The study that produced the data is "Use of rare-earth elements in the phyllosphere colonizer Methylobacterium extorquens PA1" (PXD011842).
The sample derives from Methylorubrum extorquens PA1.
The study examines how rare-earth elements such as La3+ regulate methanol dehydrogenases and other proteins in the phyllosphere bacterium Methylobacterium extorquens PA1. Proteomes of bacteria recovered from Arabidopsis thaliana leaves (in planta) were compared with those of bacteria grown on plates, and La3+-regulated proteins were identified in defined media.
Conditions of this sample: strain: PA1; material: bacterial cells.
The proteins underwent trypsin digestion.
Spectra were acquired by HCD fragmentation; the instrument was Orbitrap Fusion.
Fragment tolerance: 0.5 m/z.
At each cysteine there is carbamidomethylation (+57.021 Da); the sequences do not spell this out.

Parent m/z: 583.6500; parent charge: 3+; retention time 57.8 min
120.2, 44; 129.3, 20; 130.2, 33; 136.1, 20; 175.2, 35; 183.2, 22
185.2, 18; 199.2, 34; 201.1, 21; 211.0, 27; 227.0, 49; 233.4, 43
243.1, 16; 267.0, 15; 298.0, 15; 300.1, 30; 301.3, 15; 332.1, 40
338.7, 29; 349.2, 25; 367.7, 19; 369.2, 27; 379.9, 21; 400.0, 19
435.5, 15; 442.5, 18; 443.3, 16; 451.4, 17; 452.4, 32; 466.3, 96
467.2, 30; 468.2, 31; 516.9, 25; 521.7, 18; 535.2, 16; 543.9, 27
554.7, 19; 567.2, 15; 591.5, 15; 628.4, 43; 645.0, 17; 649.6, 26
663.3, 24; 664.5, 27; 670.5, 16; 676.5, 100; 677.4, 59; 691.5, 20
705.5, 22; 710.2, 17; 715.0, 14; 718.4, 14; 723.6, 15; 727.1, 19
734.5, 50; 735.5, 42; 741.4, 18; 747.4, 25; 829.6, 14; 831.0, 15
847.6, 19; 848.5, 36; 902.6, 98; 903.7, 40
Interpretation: HEPGIEALPEPLPPPR, 99%
PTMs: none
Molecular formula: C80H125N21O23
Monoisotopic mass: 1747.9257 Da
Explained intensity: 35%
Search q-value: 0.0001
Order not shown by the fragments: H1-E6, P9-E10, P11-L12
Peak labels:
| m/z | ion |
|---|---|
| 175.2 | y1 |
| 369.2 | y3 |
| 185.2 | y3++ |
| 466.3 | y4 |
| 676.5 | y6 |
| 338.7 | y6++ |
| 902.6 | y8 |
| 543.9 | y10++ |
| 663.3 | b6 |
| 332.1 | b6++ |
| 734.5 | b7 |
| 847.6 | b8 |
| 467.2 | y4 iso1 |
| 903.7 | y8 iso1 |